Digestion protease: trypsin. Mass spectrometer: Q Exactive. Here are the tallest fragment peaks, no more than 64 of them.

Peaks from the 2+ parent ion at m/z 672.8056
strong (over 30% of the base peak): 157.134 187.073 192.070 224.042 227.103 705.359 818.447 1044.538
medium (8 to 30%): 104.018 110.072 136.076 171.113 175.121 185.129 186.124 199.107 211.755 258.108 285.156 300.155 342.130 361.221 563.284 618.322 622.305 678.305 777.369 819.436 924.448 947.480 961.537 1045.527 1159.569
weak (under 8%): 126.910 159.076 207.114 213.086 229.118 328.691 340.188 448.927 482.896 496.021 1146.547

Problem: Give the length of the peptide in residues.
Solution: Residues: 12.

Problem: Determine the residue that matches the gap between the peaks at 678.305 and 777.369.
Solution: The gap equals 99.064 and corresponds to valine (V), which has a residue mass of 99.068.

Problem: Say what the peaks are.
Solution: 136.076: immonium Y; 159.076: a2+; 175.121: y1+; 187.073: b2+; 258.108: b3+; 361.221: y3+; 563.284: y5+; 678.305: y6+; 777.369: y7+; 924.448: y8+

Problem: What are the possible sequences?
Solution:
1. GEAYFVDSN(deam)SVR 98%

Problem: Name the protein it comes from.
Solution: Dihydrolipoyl dehydrogenase (pdhD, P21880), residues 117 to 128.